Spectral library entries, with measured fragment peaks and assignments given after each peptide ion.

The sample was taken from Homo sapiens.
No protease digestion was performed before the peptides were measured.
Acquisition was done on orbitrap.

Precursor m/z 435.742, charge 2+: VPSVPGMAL
70.066/14 <imm. P>
72.081/20 <imm. V>
84.045/3
84.336/3
86.097/100 <imm. L/I>
89.060/3
104.053/26 <imm. M>
110.072/3
120.081/12
129.102/4
132.102/79 <y1>
136.075/11
155.081/8 <PG internal>
157.133/3
197.128/7 <b2>
203.139/36 <y2>
218.433/3
218.458/4
258.123/3
266.149/18 <b3-H2O>
284.161/18 <b3>
286.121/20 <PGM internal>
329.159/3
337.221/3
355.233/9 <a4>
357.154/19
365.218/12 <b4-H2O>
383.227/12 <b4>
385.190/11 <VPGM internal>
417.259/5
418.268/2
421.242/5
456.226/12
488.248/2 <y5>
537.302/24 <b6>
569.276/4 <PSVPGM internal>
592.344/5
622.310/3
650.337/3 <b7-H2O>
668.340/11 <b7>
Certainty: secure

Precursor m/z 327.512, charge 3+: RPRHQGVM
70.065/3 <imm. P>
72.082/20 <imm. V>
84.045/1 <imm. Q-NH3>
98.984/29
101.071/3 <imm. Q>
102.055/1
104.053/18 <imm. M>
110.072/3 <imm. H>
129.102/2
133.032/14
150.058/26 <y1>
157.109/1
174.992/12
218.221/2
250.999/2
260.167/2
282.678/1
299.219/1
311.510/4
324.195/3
337.178/1
366.211/1
368.239/2
385.212/1
410.261/2 <b3>
437.759/2
530.292/1 <b4-NH3>
547.319/10 <b4>
647.377/7
658.351/4 <b5-NH3>
675.378/21 <b5>
687.375/4
704.404/35 <a6>
715.374/12 <b6-NH3>
732.401/83 <b6>
744.423/3
786.448/21
803.473/100 <a7>
831.470/12 <b7>
980.522/5 <precursor>
Certainty: secure

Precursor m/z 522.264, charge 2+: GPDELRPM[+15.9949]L
74.061/6
84.045/9 <imm. E-H2O>
84.081/13
86.097/100 <imm. L/I>
102.055/6 <imm. E>
110.072/10
120.081/40
127.086/38 <a2>
129.102/21
132.102/7 <y1>
136.076/60
143.118/6
155.082/21 <b2>
159.113/6
165.054/14
166.086/11
182.081/30
199.180/16
207.113/14
213.086/8 <PD internal>
239.102/15
270.109/16 <b3>
376.189/14 <y3>
473.766/7
532.291/15 <y4>
581.379/12 <y5-CH4SO>
599.117/7
645.378/22 <y5>
656.316/6
668.334/10 <b6>
702.285/14
710.417/7 <y6-CH4SO>
774.417/14 <y6>
775.405/6
776.395/10
825.447/24 <y7-CH4SO>
861.408/7
889.445/40 <y7>
929.454/9
986.491/12 <y8>
Certainty: secure

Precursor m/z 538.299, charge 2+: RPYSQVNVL
84.045/5 <imm. Q-NH3>
86.097/53 <imm. L/I>
87.056/16 <imm. N>
110.072/3
132.102/10 <y1>
136.076/14 <imm. Y>
142.123/5
169.098/3
182.081/5
186.124/15 <VN-CO internal>
187.144/10
214.118/15 <VN internal>
218.503/6
231.170/8 <y2>
254.160/7 <b2>
307.655/7 <b5-H2O²⁺>
316.660/4 <b5²⁺>
343.683/2
417.223/9 <b3>
429.270/3
486.244/2 <b4-H2O>
504.253/3 <b4>
581.249/4
604.315/2 <a5>
632.314/63 <b5>
703.389/17 <a6>
704.383/2
731.382/44 <b6>
744.313/13
745.320/37
817.435/14
828.397/5 <b7-NH3>
845.423/100 <b7>
859.346/3
860.347/8
894.381/4
916.501/17 <a8>
944.488/23 <b8>
961.389/6
1075.591/6 <precursor>
Certainty: secure

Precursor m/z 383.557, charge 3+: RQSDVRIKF
84.081/16 <imm. K-NH3>
86.097/20 <imm. L/I>
110.072/7
120.081/98 <imm. F>
129.102/28
136.076/10
157.108/6
166.086/38 <y1>
219.371/4
239.151/8
242.186/4 <IK internal>
256.177/9 <VR internal>
258.188/4
285.166/5 <b2>
300.205/3
322.717/3
386.288/6
398.217/4
398.286/4 <RIK internal>
414.245/6
415.240/11
423.201/8
428.243/5 <b7²⁺>
436.758/7
470.199/13 <b4-NH3>
487.226/100 <b4>
497.356/27 <VRIK internal>
498.348/6
508.801/4
515.364/19
563.369/4 <y4>
616.425/10
645.408/16 <y5-NH3>
662.433/52 <y5>
742.394/38 <b6>
873.490/11
966.548/11 <b8-NH3>
983.571/45 <b8>
1001.583/42
1148.655/29 <precursor>
Certainty: secure

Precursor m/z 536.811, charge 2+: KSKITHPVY
84.045/12
84.081/75 <imm. K-NH3>
86.097/78 <imm. L/I>
89.071/24
110.072/27 <imm. H>
129.102/73
136.076/42 <imm. Y>
165.054/20
167.056/28
169.134/35
182.081/51 <y1>
183.074/19
197.128/48
200.102/22
266.160/13
295.165/14
299.062/71
306.919/15
337.160/11
378.202/36 <y3>
415.037/13
424.224/11
432.276/39
446.273/14 <b8²⁺>
528.288/14
567.321/14
580.285/18
599.116/100
693.367/16
695.422/48 <b6>
719.045/18
779.376/46
792.472/12 <b7>
831.066/45
864.456/21
874.432/28
892.459/16
944.516/17 <y8>
983.513/33
1072.610/90 <precursor>
Certainty: secure